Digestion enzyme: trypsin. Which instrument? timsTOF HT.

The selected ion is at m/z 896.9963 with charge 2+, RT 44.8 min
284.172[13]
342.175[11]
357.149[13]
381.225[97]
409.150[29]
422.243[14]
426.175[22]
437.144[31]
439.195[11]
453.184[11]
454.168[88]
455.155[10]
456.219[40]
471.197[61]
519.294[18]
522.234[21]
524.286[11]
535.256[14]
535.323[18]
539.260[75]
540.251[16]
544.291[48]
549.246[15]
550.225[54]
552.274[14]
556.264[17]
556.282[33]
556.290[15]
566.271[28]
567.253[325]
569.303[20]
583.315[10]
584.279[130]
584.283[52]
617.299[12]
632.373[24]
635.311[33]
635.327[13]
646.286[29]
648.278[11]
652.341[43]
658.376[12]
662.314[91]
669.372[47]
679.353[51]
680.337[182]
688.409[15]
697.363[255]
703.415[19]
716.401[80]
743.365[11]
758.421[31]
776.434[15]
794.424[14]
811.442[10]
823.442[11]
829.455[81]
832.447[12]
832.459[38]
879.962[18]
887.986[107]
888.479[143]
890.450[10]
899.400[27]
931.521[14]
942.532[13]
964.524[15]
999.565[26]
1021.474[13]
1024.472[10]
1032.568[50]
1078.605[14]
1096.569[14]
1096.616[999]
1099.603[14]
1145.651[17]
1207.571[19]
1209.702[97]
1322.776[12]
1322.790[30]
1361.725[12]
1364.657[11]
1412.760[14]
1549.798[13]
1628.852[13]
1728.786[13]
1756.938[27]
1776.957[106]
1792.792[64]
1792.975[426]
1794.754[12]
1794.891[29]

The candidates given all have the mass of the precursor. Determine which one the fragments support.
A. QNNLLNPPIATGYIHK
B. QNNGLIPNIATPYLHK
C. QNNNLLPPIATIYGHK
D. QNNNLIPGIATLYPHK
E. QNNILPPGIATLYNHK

D fits best. Matches among the b and y ions: 7 for A, 6 for B, 10 for C, 17 for D and 3 for E.

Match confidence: confident
Ion assignments: 284.172 (y(2)); 357.149 (b(3)); 381.225 (y(3)); 453.184 (b(4)-H2O); 454.168 (b(4)-NH3); 456.219 (int. NNNL); 471.197 (b(4)); 544.291 (y(4)); 556.282 (a(5)); 566.271 (b(5)-H2O); 567.253 (b(5)-NH3); 584.279 (b(5)); 669.372 (a(6)); 679.353 (b(6)-H2O); 680.337 (b(6)-NH3); 697.363 (b(6)); 758.421 (y(6)); 794.424 (b(7)); 811.442 (y(7)-H2O); 829.455 (y(7)); 887.986 (precursor-H2O²⁺); 888.479 (precursor-NH3²⁺); 942.532 (y(8)); 964.524 (b(9)); 999.565 (y(9)); 1078.605 (y(10)-H2O); 1096.616 (y(10)); 1209.702 (y(11)); 1322.776 (y(12)); 1412.760 (b(13)); 1628.852 (b(15)-H2O); 1792.975 (precursor)